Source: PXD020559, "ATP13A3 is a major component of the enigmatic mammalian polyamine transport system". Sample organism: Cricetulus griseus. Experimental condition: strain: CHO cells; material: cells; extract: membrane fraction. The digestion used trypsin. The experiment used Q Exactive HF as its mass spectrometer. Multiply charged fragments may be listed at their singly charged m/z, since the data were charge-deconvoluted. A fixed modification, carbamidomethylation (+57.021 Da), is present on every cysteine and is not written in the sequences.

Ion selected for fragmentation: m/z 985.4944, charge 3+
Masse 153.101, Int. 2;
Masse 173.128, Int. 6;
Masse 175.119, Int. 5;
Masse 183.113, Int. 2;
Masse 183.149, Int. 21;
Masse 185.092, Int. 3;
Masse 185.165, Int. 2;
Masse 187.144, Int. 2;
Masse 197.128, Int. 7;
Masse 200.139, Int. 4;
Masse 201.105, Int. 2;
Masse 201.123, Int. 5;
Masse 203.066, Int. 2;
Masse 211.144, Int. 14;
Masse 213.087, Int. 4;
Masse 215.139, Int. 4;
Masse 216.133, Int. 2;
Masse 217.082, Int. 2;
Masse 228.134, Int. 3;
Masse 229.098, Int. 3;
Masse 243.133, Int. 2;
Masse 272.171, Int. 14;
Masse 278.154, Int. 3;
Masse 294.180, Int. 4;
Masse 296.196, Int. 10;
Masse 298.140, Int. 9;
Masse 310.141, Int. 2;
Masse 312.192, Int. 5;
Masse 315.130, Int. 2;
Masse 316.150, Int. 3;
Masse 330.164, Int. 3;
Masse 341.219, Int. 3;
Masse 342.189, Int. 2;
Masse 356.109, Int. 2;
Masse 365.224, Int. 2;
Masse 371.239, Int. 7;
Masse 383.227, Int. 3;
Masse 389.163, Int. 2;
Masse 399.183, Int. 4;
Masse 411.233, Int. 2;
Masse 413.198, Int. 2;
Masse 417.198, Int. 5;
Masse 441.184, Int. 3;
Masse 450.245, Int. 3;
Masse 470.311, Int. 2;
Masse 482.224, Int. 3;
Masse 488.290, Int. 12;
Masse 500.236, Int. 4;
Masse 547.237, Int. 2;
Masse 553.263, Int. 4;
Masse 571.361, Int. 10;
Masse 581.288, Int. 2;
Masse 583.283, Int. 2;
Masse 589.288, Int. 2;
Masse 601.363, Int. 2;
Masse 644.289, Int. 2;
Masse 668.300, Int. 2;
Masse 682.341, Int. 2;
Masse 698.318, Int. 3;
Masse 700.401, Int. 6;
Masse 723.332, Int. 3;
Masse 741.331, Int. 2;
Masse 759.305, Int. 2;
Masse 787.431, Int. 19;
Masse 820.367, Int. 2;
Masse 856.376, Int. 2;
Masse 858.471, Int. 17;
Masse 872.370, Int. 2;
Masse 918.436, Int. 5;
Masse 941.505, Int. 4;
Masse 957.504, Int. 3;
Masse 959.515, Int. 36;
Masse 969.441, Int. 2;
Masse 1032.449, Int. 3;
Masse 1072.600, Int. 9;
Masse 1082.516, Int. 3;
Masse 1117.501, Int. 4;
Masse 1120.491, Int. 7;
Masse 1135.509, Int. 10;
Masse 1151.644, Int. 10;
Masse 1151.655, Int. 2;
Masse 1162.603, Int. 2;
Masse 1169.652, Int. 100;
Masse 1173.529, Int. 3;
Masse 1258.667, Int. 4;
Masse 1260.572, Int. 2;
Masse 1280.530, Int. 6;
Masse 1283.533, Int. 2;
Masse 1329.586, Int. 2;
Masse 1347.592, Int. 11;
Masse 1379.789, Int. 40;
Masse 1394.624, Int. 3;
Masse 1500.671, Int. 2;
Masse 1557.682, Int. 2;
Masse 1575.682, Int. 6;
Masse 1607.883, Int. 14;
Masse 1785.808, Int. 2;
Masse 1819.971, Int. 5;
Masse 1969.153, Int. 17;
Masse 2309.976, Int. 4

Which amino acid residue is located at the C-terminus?
Arginine (R)

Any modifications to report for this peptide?
No.

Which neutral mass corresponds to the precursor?
Neutral mass: 2953.461 Da; formula: (m/z − 1.00728) × 3.

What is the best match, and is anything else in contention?
DSLTTADSSKEPDPMPLPLTASETVVPR [almost certain]

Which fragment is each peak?
m/z 173.128: internal-SL-CO
m/z 175.119: y1
m/z 183.113: internal-SL-H2O
m/z 183.149: internal-PL-CO
m/z 185.092: internal-PD-CO
m/z 187.144: internal-LT-CO
m/z 197.128: internal-VP
m/z 201.105: internal-PM-CO
m/z 201.123: internal-SL
m/z 203.066: b2
m/z 211.144: internal-PL
m/z 213.087: internal-PD
m/z 215.139: internal-LT
m/z 216.133: internal-SK
m/z 217.082: internal-SE
m/z 229.098: internal-PM
m/z 272.171: y2
m/z 294.180: internal-PLT-H2O
m/z 296.196: internal-VVP
m/z 298.140: b3-H2O
m/z 310.141: internal-PDP
m/z 312.192: internal-PLT
m/z 316.150: b3
m/z 330.164: internal-ETV
m/z 342.189: y6-NH3^2
m/z 371.239: y3
m/z 383.227: internal-PLTA
m/z 399.183: b4-H2O
m/z 417.198: b4
m/z 470.311: y4
m/z 500.236: b5-H2O
m/z 571.361: y5
m/z 589.288: b6
m/z 700.401: y6
m/z 787.431: y7
m/z 858.471: y8
m/z 941.505: y9-H2O
m/z 959.515: y9
m/z 1072.600: y10
m/z 1117.501: b11-H2O
m/z 1135.509: b11
m/z 1151.644: y11-H2O
m/z 1169.652: y11
m/z 1329.586: b13-H2O
m/z 1347.592: b13
m/z 1379.789: y13
m/z 1557.682: b15-H2O
m/z 1575.682: b15
m/z 1607.883: y15
m/z 1785.808: b17
m/z 1819.971: y17

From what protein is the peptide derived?
Pericentriolar material 1 protein isoform X1 (Pcm1, A0A9J7F475), residues 2028 to 2055; number of other genes with the same peptide: 1.

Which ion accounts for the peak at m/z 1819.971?
The annotation at m/z 1819.971 is y17, which stands for the last 17 residues (PDPMPLPLTASETVVPR), charge 1+.